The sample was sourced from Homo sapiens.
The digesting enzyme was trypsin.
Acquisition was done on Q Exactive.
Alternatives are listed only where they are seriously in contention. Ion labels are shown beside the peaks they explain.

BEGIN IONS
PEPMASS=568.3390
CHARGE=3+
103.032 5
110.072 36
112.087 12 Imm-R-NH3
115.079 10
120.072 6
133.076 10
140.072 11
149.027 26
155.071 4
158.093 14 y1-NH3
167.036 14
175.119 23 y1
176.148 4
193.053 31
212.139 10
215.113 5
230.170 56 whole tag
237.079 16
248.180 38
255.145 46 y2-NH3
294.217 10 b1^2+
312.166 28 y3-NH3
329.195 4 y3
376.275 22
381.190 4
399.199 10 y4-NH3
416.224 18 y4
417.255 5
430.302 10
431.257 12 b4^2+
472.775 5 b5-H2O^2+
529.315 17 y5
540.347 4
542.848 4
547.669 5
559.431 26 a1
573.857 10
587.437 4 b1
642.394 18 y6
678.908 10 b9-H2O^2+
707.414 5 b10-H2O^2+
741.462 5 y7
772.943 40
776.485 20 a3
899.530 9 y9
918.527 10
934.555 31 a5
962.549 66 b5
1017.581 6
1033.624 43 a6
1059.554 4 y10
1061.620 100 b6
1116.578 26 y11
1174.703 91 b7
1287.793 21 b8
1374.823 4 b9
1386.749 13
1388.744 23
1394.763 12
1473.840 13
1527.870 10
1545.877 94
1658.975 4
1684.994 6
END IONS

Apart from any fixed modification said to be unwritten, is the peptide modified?
Yes - a TMT 6/10/11-plex tag on the N-terminus, a TMT 6/10/11-plex tag on K1 and carbamidomethylation on C3.

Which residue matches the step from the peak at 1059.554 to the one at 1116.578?
The two peaks differ by 57.024; this matches glycine (G), residue mass 57.021.

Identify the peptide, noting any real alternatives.
- (tmt)-K(tmt)GC(cam)GTVLLSGPR (confident, 99%)

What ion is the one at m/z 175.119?
Ion y1 is the peak at m/z 175.119: the last residue (R), charge 1+.

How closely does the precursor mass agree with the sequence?
Calculation gives m/z 568.3395, hence an error of -0.8 ppm.